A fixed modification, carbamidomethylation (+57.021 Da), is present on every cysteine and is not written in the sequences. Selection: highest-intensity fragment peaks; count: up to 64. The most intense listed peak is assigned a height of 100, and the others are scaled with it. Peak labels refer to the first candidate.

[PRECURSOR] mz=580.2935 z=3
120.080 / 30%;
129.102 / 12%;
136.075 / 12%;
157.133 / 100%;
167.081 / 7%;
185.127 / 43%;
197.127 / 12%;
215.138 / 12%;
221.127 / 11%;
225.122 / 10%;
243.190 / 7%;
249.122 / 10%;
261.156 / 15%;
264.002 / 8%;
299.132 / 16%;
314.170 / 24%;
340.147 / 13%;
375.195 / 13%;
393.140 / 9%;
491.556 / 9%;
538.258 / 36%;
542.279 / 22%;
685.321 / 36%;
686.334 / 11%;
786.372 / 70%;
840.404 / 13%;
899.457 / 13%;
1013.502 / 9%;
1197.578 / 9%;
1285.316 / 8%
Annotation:
261.156,y2 +NK
375.195,y3 +N
538.258,y4 +Y
685.321,y5 +F
786.372,y6 +T
899.457,y7 +I
1013.502,y8 +N
1197.578,y10 +PS
185.127,b2 +AI
314.170,b3 +E
542.279,b5 +LD
840.404,b8 +PSN
129.102,y1-H2O
157.133,a2
197.127,IT-H2O internal
215.138,IT internal
221.127,TF-CO internal
249.122,TF internal
299.132,PSN internal
120.080,imm F
136.075,imm Y
Sequence: AIELDPSNITFYNNK, 99%
Elemental formula: C78H119N19O26
Precursor mass error: +0.7 ppm
Intensity explained: 87%
Protein's organism: Caenorhabditis elegans
Precursor neutral mass: 1737.859 Da
Order taken from the database: A1-I2, L4-D5, P6-S7, N14-K15

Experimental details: The sample originates from Caenorhabditis elegans. Experimental condition: material: embryos; treatment: heat stress (26 °C); extract: GFP-Trap immunoprecipitation. Proteolysis: trypsin. Mass spectrometer Orbitrap Exploris 480, fragmentation HCD.